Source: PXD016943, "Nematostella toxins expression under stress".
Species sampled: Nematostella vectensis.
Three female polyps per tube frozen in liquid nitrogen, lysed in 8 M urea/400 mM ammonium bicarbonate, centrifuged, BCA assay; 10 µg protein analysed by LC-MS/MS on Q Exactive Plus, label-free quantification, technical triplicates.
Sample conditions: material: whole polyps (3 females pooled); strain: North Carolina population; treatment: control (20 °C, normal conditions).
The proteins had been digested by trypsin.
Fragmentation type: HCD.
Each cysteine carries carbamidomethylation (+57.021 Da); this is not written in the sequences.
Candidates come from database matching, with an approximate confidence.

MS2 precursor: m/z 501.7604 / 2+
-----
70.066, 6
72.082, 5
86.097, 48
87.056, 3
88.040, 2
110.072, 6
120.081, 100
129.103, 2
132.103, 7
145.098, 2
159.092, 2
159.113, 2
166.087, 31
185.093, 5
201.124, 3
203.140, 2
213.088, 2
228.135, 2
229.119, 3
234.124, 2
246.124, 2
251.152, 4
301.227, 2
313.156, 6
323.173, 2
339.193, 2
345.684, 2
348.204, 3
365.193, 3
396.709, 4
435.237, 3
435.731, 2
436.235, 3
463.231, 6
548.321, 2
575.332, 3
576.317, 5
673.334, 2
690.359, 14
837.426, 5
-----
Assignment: DPLHLNFF - 95%
Modified residues: none
Formula: C49H67N11O12
Calculated monoisotopic mass: 1001.4971 Da
Matched intensity: 85%
Bonds covered: 5 of 7
Specificity: one end was not made by the enzyme
Explained peaks:
mz,ion
70.07,imm(P)
86.10,imm(L/I)
87.06,imm(N)
88.04,a1
110.07,imm(H)
120.08,imm(F)
166.09,y1
185.09,a2
213.09,b2
228.14,internal-LN
251.15,internal-LH
313.16,y2
345.68,b6(2+)
348.20,internal-PLH
365.19,internal-HLN
435.24,a4
435.73,y7-NH3(2+)
463.23,b4
548.32,a5
575.33,internal-PLHLN
576.32,b5
673.33,b6-NH3
690.36,b6
837.43,b7